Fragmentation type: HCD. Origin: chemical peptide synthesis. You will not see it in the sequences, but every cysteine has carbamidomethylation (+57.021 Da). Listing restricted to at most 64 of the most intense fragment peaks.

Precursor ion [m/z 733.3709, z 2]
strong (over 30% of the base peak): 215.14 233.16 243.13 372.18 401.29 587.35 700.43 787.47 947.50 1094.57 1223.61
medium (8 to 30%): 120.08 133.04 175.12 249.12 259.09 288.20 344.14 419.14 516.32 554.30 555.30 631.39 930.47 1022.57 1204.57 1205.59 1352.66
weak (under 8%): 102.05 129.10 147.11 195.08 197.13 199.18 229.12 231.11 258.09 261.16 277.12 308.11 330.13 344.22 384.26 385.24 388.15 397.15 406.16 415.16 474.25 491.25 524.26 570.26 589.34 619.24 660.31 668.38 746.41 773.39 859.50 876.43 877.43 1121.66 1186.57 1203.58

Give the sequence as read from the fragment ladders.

The 2+ precursor at m/z 733.3709 corresponds to a neutral mass of 1464.727 Da.

The y-ion series, read from the C-terminus, with a start of 19.018 (water plus a proton):
y1 175.12: +156.10 = R
y2 288.20: +113.08 = L/I
y3 401.29: +113.09 = L/I
y4 516.32: +115.03 = D
y5 587.35: +71.03 = A
y6 700.43: +113.08 = L/I
y7 787.47: +87.04 = S
y8 947.50: +160.03 = C(+57.02)
y9 1094.57: +147.07 = F
y10 1223.61: +129.04 = E
y11 1352.66: +129.05 = E
From the final y ion to the full peptide (MH+): 113.07 = L/I

b series, read from the N-terminus, starting from a proton (1.007):
b2 243.13: +242.12 = a gap (could be E + L/I, or K + N, in either order)
b3 372.18: +129.05 = E

The matched sequence, LEEFCSLADLIR, has a theoretical mass of 1464.728 Da. Caveat: nothing in these steps tells L from I.

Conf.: 99%
Labelled peaks: [(947.50, "y8"), (243.13, "b2"), (787.47, "y7"), (215.14, "a2"), (1094.57, "y9"), (1223.61, "y10"), (587.35, "y5"), (372.18, "b3"), (401.29, "y3"), (700.43, "y6"), (120.08, "immonium F"), (175.12, "y1"), (516.32, "y4"), (249.12, "internal-EF-CO"), (1205.59, "y10-H2O"), (133.04, "immonium C(cam)"), (259.09, "internal-EE"), (288.20, "y2"), (1352.66, "y11"), (930.47, "y8-NH3"), (102.05, "immonium E"), (474.25, "y8(2+)"), (406.16, "internal-EEF"), (308.11, "internal-FC"), (388.15, "internal-EEF-H2O"), (277.12, "internal-EF"), (229.12, "internal-DL"), (384.26, "y3-NH3")]